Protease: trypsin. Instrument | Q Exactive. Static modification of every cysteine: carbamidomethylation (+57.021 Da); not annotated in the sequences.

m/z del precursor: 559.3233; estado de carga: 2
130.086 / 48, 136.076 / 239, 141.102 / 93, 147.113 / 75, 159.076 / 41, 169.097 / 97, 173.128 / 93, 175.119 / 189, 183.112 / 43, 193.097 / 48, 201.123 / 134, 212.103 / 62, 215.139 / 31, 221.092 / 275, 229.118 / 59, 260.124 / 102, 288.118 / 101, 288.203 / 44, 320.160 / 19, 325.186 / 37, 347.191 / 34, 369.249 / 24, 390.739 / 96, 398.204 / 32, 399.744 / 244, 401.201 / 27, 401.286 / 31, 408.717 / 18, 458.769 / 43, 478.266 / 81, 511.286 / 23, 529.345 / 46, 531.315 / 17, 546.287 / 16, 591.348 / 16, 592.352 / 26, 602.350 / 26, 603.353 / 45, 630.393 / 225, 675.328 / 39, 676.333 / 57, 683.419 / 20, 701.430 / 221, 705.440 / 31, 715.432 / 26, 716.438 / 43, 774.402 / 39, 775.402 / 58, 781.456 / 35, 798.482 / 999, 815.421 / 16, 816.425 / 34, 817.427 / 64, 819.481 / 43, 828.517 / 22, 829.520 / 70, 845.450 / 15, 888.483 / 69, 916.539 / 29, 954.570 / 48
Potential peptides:
- YGVPATQILR - 0.99
Chemical formula: C51H84N14O14; Calculated monoisotopic mass: 1116.6291 Da; Precursor error: +2.6 ppm; Intensity explained: 63%; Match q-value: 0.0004; Precursor neutral mass: 1116.632 Da
Peak annotations: immonium Y = 136.076, internal PA-28 = 141.102, internal PA = 169.097, y1 = 175.119, a2 = 193.097, b2 = 221.092, y2 = 288.203, b3 = 320.160, internal GVPA = 325.186, y7-18^2 = 390.739, internal PATQ = 398.204, y7^2 = 399.744, y3 = 401.286, internal PATQI = 511.286, y4 = 529.345, y5 = 630.393, y6-18 = 683.419, y6 = 701.430, y7-17 = 781.456, y7 = 798.482, y9 = 954.570